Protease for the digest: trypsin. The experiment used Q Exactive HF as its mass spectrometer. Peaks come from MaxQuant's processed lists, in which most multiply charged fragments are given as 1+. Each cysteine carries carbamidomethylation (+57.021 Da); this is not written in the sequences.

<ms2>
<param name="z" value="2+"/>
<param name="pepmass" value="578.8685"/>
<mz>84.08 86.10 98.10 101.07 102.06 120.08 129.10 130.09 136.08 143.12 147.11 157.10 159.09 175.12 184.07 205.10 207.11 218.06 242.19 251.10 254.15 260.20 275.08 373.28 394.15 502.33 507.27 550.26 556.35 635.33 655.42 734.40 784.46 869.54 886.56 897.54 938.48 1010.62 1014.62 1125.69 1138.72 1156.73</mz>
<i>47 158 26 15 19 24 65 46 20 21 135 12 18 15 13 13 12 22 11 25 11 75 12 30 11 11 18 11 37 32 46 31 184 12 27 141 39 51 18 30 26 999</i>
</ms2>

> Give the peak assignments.
84.08: imm(K-NH3) | 86.10: imm(L/I) | 102.06: imm(E) | 129.10: y1-H2O+ | 130.09: y1-NH3+ | 143.12: a2+ | 147.11: y1+ | 242.19: y2-H2O+ | 260.20: y2+ | 373.28: y3+ | 502.33: y4+ | 556.35: b6+ | 655.42: b7+ | 784.46: b8+ | 869.54: a9+ | 897.54: b9+ | 1010.62: b10+ | 1156.73: precursor+

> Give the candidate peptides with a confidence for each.
  AVIKGSVEILK	99%

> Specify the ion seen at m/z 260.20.
The signal at m/z 260.20 is annotated y2+: the last 2 residues (LK), charge 1+.

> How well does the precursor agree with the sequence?
Referenced to the computed m/z of 578.8686, the error is -0.2 ppm.

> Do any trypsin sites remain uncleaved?
The number of missed sites is 1: after K4.

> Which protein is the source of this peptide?
(thale cress) hypothetical protein (AT9943_LOCUS22182, A0A7G2FK36), residues 495 to 505 (shared; other genes: 1).